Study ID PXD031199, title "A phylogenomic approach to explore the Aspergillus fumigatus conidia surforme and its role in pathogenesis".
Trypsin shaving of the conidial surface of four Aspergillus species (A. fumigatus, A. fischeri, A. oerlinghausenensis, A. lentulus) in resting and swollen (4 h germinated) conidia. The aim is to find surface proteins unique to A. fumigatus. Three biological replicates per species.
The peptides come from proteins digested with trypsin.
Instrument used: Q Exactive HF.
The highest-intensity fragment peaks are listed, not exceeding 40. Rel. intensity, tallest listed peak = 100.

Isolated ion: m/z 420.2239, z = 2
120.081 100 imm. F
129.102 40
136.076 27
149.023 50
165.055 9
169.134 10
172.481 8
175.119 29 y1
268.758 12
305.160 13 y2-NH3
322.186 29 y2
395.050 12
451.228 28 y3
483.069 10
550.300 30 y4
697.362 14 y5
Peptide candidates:
  AAFVEFR (0.99)
Calculated monoisotopic mass: 838.4337 Da
Matched intensity: 58%
Bonds covered: 5 of 6
Precursor neutral mass: 838.433 Da
Termini: one end was not made by the enzyme
Residues the ladder does not order: none